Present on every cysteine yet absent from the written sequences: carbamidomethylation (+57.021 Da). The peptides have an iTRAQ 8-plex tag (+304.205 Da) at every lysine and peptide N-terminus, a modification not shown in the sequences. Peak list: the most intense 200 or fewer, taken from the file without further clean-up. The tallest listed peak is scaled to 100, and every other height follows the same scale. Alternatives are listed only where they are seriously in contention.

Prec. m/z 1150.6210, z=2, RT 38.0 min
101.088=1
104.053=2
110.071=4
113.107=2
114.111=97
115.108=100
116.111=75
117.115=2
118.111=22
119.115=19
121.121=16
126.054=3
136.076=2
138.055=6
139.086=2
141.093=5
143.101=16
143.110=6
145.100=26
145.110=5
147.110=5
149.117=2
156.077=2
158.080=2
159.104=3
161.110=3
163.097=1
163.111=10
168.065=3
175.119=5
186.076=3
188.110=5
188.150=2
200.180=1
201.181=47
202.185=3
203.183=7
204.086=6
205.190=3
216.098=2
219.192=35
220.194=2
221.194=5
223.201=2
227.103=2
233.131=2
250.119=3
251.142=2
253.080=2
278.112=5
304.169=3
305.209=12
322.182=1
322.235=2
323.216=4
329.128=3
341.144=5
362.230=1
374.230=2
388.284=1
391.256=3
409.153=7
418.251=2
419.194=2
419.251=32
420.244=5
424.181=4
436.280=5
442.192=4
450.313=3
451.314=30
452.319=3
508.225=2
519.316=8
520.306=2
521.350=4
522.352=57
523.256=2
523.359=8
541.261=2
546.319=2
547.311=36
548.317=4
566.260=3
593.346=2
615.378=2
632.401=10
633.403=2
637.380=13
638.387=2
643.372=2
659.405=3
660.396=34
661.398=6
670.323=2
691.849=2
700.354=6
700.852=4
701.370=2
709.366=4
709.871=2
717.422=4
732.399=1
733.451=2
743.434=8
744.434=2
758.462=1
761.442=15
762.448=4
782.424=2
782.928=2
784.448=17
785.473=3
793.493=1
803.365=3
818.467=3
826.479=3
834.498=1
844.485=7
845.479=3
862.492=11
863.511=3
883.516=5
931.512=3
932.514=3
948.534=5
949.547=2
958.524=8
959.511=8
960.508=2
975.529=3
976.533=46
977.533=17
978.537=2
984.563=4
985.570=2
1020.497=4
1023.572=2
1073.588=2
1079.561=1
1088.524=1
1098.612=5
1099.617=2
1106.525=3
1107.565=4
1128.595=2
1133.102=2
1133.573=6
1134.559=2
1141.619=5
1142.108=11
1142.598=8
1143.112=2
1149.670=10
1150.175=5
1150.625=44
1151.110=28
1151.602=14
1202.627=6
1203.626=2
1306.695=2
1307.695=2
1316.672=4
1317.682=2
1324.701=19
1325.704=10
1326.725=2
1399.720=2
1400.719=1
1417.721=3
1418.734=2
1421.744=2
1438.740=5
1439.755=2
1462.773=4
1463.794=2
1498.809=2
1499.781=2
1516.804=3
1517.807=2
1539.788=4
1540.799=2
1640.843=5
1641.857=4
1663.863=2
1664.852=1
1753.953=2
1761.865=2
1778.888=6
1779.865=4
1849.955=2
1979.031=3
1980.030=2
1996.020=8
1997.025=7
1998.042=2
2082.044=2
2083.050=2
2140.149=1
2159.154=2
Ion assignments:
451.31 y1 +K
522.35 y2 +A
637.38 y3 +D
784.45 y4 +F
883.52 y5 +V
984.56 y6 +T
1098.61 y7 +N
1324.70 y9 +PE
1438.74 y10 +N
1539.79 y11 +T
1640.84 y12 +T
419.25 b1 +N
547.31 b2 +Q
660.40 b3 +L
761.44 b4 +T
862.49 b5 +T
976.53 b6 +N
1073.59 b7 +P
1202.63 b8 +E
1316.67 b9 +N
1417.72 b10 +T
1663.86 b12 +VF
1778.89 b13 +D
1306.70 y9-H2O
643.37 b3-NH3
743.43 b4-H2O
844.49 b5-H2O
958.52 b6-H2O
959.51 b6-NH3
1761.87 b13-NH3
391.26 a1
519.32 a2
632.40 a3
733.45 a4
834.50 a5
948.53 a6
1141.62 parent-H2O^2+
1142.11 parent-NH3^2+
216.10 int. TN
227.10 int. PE
341.14 int. NPE
442.19 int. TNPE
541.26 int. PENTV
113.11 reporter ion
114.11 reporter ion
115.11 reporter ion
116.11 reporter ion
117.12 reporter ion
118.11 reporter ion
119.12 reporter ion
121.12 reporter ion
452.32 y1 isotope
523.36 y2 isotope
548.32 b2 isotope
633.40 a3 isotope
638.39 y3 isotope
661.40 b3 isotope
744.43 b4-H2O isotope
762.45 b4 isotope
960.51 b6-NH3 isotope
977.53 b6 isotope
978.54 b6 2nd isotope
985.57 y6 isotope
1099.62 y7 isotope
1203.63 b8 isotope
1307.70 y9-H2O isotope
1317.68 b9 isotope
1325.70 y9 isotope
1418.73 b10 isotope
1439.76 y10 isotope
1540.80 y11 isotope
1641.86 y12 isotope
Proposed peptide: NQLTTNPENTVFDAK
Conf.: confident, 99%
Modifications: only the fixed ones
Formula: C86[13C]14H162N26[15N]2O33
Precursor error: +0.2 ppm
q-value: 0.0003
Observed mass: 2299.227 Da
Order taken from the database: none

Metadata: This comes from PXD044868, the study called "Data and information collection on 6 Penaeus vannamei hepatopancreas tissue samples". The biological material was derived from Penaeus vannamei. Protease for the digest: trypsin. Measured on Q Exactive HF.